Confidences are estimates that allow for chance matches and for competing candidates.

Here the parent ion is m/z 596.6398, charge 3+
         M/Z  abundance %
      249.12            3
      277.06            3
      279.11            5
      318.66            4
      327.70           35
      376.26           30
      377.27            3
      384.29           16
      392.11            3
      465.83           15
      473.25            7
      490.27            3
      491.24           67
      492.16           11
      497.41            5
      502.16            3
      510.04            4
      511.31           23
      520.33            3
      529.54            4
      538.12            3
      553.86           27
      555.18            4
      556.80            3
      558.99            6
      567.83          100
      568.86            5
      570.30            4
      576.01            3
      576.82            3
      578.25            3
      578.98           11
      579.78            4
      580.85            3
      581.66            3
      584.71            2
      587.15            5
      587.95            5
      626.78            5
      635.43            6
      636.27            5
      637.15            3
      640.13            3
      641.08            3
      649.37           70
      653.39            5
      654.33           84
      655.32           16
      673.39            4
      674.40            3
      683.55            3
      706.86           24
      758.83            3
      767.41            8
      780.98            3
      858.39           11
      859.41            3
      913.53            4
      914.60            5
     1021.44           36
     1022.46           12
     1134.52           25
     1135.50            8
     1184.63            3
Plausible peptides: {"DDTHYLLYIYDK[TMT6plex]": "confident"}
Monoisotopic mass: 1786.8981 Da; Error: -0.3 ppm; Bonds covered: 6 of 11; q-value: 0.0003; Species: Homo sapiens; Observed mass: 1786.898 Da
Annotation: y1 (376.26); y2 (491.24); y3 (654.33); y3++ (327.70); y4 (767.41); y4++ (384.29); y5++ (465.83); y7++ (578.98); b7 (858.39); b8 (1021.44); b8++ (511.31); b9 (1134.52); b9++ (567.83); b10++ (649.37); b11++ (706.86); y2-H2O (473.25); y1 iso1 (377.27); y2 iso1 (492.16); y3 iso1 (655.32); b7 iso1 (859.41); b8 iso1 (1022.46); b9 iso1 (1135.50)

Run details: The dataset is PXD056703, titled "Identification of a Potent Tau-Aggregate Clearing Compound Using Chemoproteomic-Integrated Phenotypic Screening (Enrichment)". Sample organism: Homo sapiens. Experimental condition: strain: SH-SY5Y; material: cell lysate; extract: streptavidin enrichment of probe-labelled proteins. Digested with trypsin. Which instrument and fragmentation? Orbitrap Fusion Lumos and CID. MS2 resolution: low (0.5 m/z tolerance).